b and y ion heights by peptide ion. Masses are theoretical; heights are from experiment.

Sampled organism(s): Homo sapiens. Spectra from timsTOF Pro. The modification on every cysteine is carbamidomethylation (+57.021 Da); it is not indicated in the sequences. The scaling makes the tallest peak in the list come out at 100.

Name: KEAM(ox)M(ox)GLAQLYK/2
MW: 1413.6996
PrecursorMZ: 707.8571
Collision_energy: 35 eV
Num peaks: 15
258.1448 100 b2
310.1761 95 y2
329.1819 93 b3
423.2602 54 y3
551.3188 79 y4
622.3559 28 y5
680.2742 46 b6
735.4399 69 y6
792.4614 48 y7
793.3583 46 b7
864.3954 65 b8
992.4540 28 b9
1086.5322 12 y9
1105.5381 26 b10
1157.5693 56 y10

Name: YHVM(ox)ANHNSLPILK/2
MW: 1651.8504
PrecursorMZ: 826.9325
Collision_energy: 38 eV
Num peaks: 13
301.1295 58 b2
373.2809 33 y3
400.1979 32 b3
470.3337 100 y4
547.2333 57 b4
618.2704 43 b5
670.4498 83 y6
784.4927 22 y7
921.5516 11 y8
1070.4473 51 b9
1106.6317 29 y10
1183.5312 44 b10
1352.7355 44 y12

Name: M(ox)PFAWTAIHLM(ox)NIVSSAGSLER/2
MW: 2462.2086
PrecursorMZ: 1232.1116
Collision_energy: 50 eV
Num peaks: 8
392.1638 49 b3
561.2991 71 y5
719.3682 46 y7
750.3279 17 b6
806.4003 88 y8
821.3651 85 b7
905.4687 19 y9
934.4492 100 b8

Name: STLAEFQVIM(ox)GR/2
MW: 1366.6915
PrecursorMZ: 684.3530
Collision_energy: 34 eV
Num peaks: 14
302.1711 100 b3
373.2082 50 b4
379.1758 55 y3
492.2599 92 y4
502.2508 38 b5
591.3283 48 y5
719.3869 49 y6
777.3777 48 b7
866.4553 22 y7
876.4462 9 b8
995.4979 59 y8
1066.5350 27 y9
1179.6190 25 y10
1193.5870 59 b11

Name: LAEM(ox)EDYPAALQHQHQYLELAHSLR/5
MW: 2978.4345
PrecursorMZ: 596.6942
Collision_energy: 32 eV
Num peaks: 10
512.2939 49 y4
583.3311 47 y5
590.2490 43 b5
683.8649 61 y11²⁺
696.4152 73 y6
705.2760 34 b6
825.4577 100 y7
868.3393 28 b7
938.5418 64 y8
1101.6051 16 y9

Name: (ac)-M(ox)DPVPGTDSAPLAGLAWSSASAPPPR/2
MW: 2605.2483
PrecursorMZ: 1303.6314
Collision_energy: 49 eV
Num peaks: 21
272.1717 33 y2
305.0802 39 b2
369.2245 17 y3
402.1329 70 b3
466.2773 52 y4
501.2014 100 b4
537.3143 64 y5
624.3464 44 y6
655.2756 8 b6
695.3835 32 y7
756.3232 19 b7
782.4155 20 y8
869.4476 34 y9
958.3823 31 b9
1029.4193 42 b10
1055.5269 63 y10
1126.5640 30 y11
1239.5562 31 b12
1239.6481 16 y12
1310.5933 8 b13
1551.7360 19 b16

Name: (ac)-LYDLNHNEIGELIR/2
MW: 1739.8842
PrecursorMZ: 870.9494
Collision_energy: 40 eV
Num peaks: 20
288.2030 87 y2
319.1652 38 b2
401.2871 27 y3
434.1922 100 b3
530.3297 27 y4
547.2762 12 b4
587.3511 11 y5
661.3192 47 b5
700.4352 81 y6
798.3781 44 b6
829.4778 15 y7
912.4210 22 b7
943.5207 49 y8
1041.4636 14 b8
1080.5796 23 y9
1154.5476 6 b9
1194.6226 23 y10
1307.7067 7 y11
1340.6117 31 b11
1566.7799 27 b13

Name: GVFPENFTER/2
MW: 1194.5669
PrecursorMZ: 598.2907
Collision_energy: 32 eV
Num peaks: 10
304.1656 30 b3
405.2092 25 y3
530.2609 10 b5
552.2776 36 y4
644.3038 14 b6
666.3206 12 y5
795.3632 37 y6
892.4159 100 y7
892.4199 61 b8
1039.4844 11 y8

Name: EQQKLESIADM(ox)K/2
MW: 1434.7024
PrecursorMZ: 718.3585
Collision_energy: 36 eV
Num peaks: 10
294.1482 100 y2
386.1670 72 b3
480.2122 60 y4
593.2963 46 y5
680.3284 59 y6
756.3887 41 b6
809.3710 53 y7
922.4550 11 y8
1050.5499 80 y9
1142.5688 62 b10

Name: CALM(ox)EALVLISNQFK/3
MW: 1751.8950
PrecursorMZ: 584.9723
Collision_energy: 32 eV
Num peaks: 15
294.1812 54 y2
345.1591 89 b3
368.7030 100 y6²⁺
422.2398 47 y3
492.1945 74 b4
536.2827 60 y4
621.2371 45 b5
623.3148 65 y5
692.2742 45 b6
736.3988 59 y6
805.3583 38 b7
849.4828 38 y7
904.4267 44 b8
948.5513 14 y8
1061.6354 11 y9

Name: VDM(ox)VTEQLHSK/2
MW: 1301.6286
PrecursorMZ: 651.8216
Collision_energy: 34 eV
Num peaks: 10
362.1380 67 b3
371.2037 51 y3
484.2878 55 y4
562.2542 38 b5
612.3464 71 y5
741.3890 8 y6
842.4366 100 y7
941.5051 43 y8
1088.5405 30 y9
1156.5303 60 b10

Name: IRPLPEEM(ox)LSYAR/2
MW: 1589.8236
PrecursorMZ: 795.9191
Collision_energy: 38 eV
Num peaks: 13
270.1924 36 b2
480.3293 29 b4
496.2514 49 y4
609.3355 36 y5
706.4246 64 b6
756.3709 15 y6
835.4672 94 b7
885.4135 32 y7
982.5026 100 b8
1095.5867 29 b9
1111.5088 60 y9
1224.5929 51 y10
1321.6456 58 y11